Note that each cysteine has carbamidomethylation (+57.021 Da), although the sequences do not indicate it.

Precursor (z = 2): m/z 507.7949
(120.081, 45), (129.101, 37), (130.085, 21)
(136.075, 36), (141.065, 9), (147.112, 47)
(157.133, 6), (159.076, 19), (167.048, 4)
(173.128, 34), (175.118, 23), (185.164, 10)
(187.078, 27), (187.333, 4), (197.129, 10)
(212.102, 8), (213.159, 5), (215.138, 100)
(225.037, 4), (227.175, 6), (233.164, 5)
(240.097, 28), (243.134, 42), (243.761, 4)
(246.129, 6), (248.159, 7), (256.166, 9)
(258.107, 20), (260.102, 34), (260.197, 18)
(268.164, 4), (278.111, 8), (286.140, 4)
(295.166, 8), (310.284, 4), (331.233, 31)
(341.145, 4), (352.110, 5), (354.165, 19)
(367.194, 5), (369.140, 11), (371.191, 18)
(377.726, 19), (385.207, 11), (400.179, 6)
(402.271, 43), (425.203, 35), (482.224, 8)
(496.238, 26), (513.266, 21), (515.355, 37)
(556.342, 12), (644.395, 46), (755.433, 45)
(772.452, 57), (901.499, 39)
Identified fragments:
y1+ +K	147.112
y2+ +I	260.197
y3+ +A	331.233
y4+ +A	402.271
y5+ +L	515.355
y6+ +E	644.395
y7+ +Q	772.452
y8+ +E	901.499
b2+ +IE	243.134
b3+ +Q	371.191
y1-H2O+	129.101
y1-NH3+	130.085
y7-NH3+	755.433
y7-H2O++	377.726
b3-NH3+	354.165
b4-H2O+	482.224
a2+	215.138
int EQ-H2O	240.097
int LAA	256.166
int EQ	258.107
int ELAA	385.207
Likeliest peptide: IEQELAAIK
Confidence: very strong
Runners-up: none
Formula: C45H79N11O15; Theoretical neutral mass: 1013.5757 Da; Error: -0.5 ppm

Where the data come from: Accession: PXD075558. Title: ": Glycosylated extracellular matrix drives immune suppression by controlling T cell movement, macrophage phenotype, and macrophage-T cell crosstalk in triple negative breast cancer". organism=Homo sapiens. Digestion of the proteins employed trypsin. Instrument used: Q Exactive.